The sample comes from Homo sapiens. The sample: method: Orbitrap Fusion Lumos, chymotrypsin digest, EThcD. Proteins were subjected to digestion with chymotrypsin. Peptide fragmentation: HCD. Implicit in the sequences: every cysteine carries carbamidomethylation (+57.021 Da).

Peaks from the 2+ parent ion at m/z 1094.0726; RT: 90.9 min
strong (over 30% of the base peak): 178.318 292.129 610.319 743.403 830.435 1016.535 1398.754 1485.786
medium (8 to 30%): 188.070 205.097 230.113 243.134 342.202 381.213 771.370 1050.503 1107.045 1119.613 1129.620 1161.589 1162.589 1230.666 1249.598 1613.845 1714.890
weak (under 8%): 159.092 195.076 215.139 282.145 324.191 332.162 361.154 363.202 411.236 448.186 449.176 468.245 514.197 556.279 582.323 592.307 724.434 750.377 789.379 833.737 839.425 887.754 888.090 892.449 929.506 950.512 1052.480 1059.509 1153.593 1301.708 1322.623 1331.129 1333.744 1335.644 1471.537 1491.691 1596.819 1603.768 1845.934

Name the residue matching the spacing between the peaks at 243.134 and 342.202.
Here the gap is 99.068, a match for valine (V) with its residue mass of 99.068.

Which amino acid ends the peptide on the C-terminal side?
Residue: leucine or isoleucine (L/I).

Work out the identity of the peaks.
y7+ at 743.403; y8+ at 830.435; y9+ at 929.506; y10+ at 1016.535; y11+ at 1129.620; y12+ at 1230.666; y13+ at 1301.708; y14+ at 1398.754; y15+ at 1485.786; y16+ at 1613.845; y17+ at 1714.890; y18+ at 1845.934; b2+ at 243.134; b3+ at 342.202; b7+ at 789.379; y16-NH3+ at 1596.819; b3-H2O+ at 324.191; b5-H2O+ at 556.279; b7-H2O+ at 771.370; b11-H2O+ at 1153.593; a2+ at 215.139; int TQ at 230.113; int VMT at 332.162; int MTQ at 361.154; int MTQS at 448.186

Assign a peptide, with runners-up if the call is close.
{"EIVMTQSPATLSVSPGERATL": "almost certain, 99%"}

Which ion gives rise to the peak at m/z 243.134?
For m/z 243.134, the assignment is b2+: the first 2 residues (EI), charge 1+.

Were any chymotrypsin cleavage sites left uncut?
Cleavage was missed after L11, for a total of 1.

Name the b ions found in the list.
b2, b3 and b7.